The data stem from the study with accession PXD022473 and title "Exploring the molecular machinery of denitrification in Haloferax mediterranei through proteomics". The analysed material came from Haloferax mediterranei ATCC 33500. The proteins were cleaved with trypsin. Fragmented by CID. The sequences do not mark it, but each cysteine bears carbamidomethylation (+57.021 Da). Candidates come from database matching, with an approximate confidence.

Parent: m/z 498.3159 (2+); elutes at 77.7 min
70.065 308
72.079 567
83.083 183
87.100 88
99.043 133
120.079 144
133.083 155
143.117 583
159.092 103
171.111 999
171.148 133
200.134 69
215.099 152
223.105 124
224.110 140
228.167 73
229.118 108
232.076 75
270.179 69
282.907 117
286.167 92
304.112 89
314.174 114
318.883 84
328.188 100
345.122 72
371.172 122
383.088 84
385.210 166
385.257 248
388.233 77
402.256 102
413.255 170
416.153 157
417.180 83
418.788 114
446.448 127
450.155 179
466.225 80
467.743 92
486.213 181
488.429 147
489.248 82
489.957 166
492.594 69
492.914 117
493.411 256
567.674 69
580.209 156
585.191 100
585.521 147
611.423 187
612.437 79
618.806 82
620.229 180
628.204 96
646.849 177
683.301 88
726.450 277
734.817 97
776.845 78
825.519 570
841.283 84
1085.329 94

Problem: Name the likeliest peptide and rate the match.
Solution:
* AVVDILPLR (95%)

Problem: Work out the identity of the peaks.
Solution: immonium P = 70.065, immonium V = 72.079, a2 = 143.117, b2 = 171.111, b3 = 270.179, int VDI = 328.188, b4 = 385.210, y3 = 385.257, y5 = 611.423, y6 = 726.450, y7 = 825.519

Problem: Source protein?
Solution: SAM-dependent methyltransferase (HFX_1144, I3R3Q0), residues 148 to 156.

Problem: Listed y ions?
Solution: y3, y5, y6 and y7.